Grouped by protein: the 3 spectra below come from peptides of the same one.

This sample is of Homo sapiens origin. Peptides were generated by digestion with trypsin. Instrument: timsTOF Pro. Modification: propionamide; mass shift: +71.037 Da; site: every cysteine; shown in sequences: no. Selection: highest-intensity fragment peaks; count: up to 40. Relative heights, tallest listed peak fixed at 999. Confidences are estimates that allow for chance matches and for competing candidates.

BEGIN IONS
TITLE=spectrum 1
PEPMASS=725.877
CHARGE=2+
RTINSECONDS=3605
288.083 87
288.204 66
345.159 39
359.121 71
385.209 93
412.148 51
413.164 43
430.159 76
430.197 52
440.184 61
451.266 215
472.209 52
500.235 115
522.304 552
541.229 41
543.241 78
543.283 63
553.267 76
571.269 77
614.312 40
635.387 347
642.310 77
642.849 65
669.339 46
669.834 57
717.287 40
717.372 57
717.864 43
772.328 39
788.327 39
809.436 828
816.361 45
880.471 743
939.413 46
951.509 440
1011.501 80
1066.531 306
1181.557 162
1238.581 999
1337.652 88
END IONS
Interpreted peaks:
288.204 → y2
451.266 → y3
522.304 → y4
635.387 → y5
809.436 → y6
880.471 → y7
951.509 → y8
1066.531 → y9
1181.557 → y10
1238.581 → y11
1337.652 → y12
385.209 → b4
500.235 → b5
571.269 → b6
642.310 → b7
816.361 → b8
553.267 → b6-H2O
614.312 → a7
288.083 → GDD internal
359.121 → GDDA internal
Call: LVGDDAACIAYIR (confidence 0.99)

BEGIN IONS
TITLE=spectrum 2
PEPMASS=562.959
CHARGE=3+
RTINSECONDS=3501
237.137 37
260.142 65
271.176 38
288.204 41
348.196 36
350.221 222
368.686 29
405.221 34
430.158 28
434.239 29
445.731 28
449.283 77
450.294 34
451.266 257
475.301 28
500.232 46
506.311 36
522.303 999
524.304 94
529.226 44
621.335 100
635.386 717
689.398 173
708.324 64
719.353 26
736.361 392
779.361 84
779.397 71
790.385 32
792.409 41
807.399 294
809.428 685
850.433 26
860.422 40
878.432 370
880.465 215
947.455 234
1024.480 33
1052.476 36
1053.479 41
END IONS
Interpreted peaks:
288.204 → y2
451.266 → y3
522.303 → y4
635.386 → y5
809.428 → y6
405.221 → y6^2
880.465 → y7
237.137 → b2
350.221 → b3
449.283 → b4
506.311 → b5
621.335 → b6
736.361 → b7
368.686 → b7^2
807.399 → b8
878.432 → b9
1052.476 → b10
271.176 → y2-NH3
434.239 → y3-NH3
792.409 → y6-NH3
860.422 → b9-H2O
1024.480 → a10
1053.479 → b10 M+1
Call: VHLVGDDAACIAYIR (confidence 0.99)

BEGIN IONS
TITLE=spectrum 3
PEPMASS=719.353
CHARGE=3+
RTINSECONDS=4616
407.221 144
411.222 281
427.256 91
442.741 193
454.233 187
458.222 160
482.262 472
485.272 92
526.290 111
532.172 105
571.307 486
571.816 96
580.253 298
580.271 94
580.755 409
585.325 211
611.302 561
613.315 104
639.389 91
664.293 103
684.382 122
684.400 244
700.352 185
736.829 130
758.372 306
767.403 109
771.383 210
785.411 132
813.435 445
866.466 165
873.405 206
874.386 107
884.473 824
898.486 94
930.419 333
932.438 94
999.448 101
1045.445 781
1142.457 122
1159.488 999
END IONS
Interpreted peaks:
411.222 → y3
482.262 → y4
611.302 → y5
758.372 → y6
873.405 → y7
930.419 → y8
1045.445 → y9
1159.488 → y10
580.253 → y10^2
736.829 → y13^2
458.222 → b4
571.307 → b5
684.400 → b6
813.435 → b7
884.473 → b8
1142.457 → y10-NH3
866.466 → b8-H2O
427.256 → LIEA internal
580.755 → y10^2 M+1
Call: VTEQLIEAINN[+0.9840]GDFEAYTK (confidence 0.99)

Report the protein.
Calcium/calmodulin-dependent protein kinase type II subunit delta (CAMK2D, Q13557).

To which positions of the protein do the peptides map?
VTEQLIEAINNGDFEAYTK (353-371), VHLVGDDAACIAYIR (419-433), LVGDDAACIAYIR (421-433).

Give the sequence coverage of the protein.
Coverage = 34/499 residues = 7%.